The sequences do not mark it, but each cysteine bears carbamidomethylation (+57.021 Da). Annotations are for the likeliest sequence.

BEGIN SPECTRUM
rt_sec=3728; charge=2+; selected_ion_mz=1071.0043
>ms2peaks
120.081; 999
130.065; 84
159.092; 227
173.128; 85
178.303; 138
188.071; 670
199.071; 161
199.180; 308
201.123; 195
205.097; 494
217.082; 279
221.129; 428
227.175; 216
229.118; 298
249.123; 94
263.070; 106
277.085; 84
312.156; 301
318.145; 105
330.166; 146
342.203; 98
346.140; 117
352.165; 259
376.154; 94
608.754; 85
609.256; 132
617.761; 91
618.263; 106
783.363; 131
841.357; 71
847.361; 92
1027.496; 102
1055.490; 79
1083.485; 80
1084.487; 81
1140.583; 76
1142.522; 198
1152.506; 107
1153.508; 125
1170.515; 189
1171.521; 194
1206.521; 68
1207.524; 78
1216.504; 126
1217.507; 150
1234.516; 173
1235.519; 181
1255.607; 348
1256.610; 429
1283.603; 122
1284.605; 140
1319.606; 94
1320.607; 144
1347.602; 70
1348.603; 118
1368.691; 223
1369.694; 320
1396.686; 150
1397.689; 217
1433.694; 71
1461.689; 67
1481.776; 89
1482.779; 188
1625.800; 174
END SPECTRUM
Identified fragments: 205.10 y1, 352.17 y2, 229.12 b2, 376.15 b3, 847.36 b7, 1234.52 b10, 617.76 b10 2+, 1347.60 b11, 312.16 b3-CH4SO, 783.36 b7-CH4SO, 1083.49 b9-CH4SO, 1170.52 b10-CH4SO, 1216.50 b10-H2O, 608.75 b10-H2O 2+, 1283.60 b11-CH4SO, 1396.69 b12-CH4SO, 201.12 a2, 1206.52 a10, 1319.61 a11, 330.17 LDT internal, 342.20 LLD internal, 120.08 immonium F, 159.09 immonium W, 618.26 b10 2+ iso1, 1084.49 b9-CH4SO iso1, 1171.52 b10-CH4SO iso1, 1207.52 a10 iso1, 1217.51 b10-H2O iso1, 1235.52 b10 iso1, 1284.61 b11-CH4SO iso1, 1320.61 a11 iso1, 1397.69 b12-CH4SO iso1
Best candidate: LDM(ox)EEGRWNSILLDTFW
Posterior probability: 90%
Mods: oxidation on M3
Chemical formula: C97H141N23O30S
Monoisotopic mass: 2139.9935 Da
Precursor mass error: +0.2 ppm
Explained intensity: 50%
Backbone bonds with an ion: 7 of 16
Observed mass: 2139.994 Da
Termini: one end was not made by the enzyme
Stretches of unproven order: L1-D2, E4-R7, W8-S10, L12-T15

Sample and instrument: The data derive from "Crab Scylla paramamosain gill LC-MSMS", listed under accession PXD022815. The sample derives from Scylla paramamosain. Digestion: trypsin. The instrument in this experiment was Orbitrap Fusion Lumos; ions were fragmented by HCD.